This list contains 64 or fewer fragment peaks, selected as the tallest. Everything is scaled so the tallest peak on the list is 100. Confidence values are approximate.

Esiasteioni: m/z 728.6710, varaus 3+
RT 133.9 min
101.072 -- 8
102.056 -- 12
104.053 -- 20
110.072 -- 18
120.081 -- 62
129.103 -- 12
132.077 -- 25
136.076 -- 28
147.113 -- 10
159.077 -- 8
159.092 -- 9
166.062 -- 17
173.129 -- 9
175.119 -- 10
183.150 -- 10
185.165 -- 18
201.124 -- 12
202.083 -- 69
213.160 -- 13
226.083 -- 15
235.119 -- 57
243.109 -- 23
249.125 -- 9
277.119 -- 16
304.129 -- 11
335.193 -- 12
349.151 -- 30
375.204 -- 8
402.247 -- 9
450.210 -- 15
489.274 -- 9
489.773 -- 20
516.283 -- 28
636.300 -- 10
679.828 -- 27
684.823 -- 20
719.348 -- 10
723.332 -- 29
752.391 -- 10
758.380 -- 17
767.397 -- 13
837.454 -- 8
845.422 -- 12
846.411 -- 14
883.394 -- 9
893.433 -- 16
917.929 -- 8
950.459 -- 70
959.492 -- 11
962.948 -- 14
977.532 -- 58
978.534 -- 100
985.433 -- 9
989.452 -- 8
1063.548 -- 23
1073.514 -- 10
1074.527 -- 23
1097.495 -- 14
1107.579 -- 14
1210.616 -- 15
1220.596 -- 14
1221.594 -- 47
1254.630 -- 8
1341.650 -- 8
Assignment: NQQDDGK[+57.0215]MFIGGLSWDTSK
Certainty: 0.65
Precursor neutral mass: 2182.991 Da
Ions assigned: 147.113 -> y(1) +K; 335.193 -> y(3) +TS; 636.300 -> y(5) +WD; 723.332 -> y(6) +S; 893.433 -> y(8) +GL; 950.459 -> y(9) +G; 1063.548 -> y(10) +I; 1210.616 -> y(11) +F; 1341.650 -> y(12) +M; 243.109 -> b(2) +NQ; 129.103 -> y(1)-18; 159.092 -> y(3)-18^2; 962.948 -> y(17)-17^2; 226.083 -> b(2)-17; 375.204 -> int. FIGG; 101.072 -> Imm-Q; 104.053 -> Imm-M; 120.081 -> Imm-F

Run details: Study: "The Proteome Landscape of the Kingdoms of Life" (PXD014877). Sample conditions: organism: Gallus gallus; fraction: high-pH fraction 7. Digestion enzyme: trypsin. Setup: Q Exactive, HCD.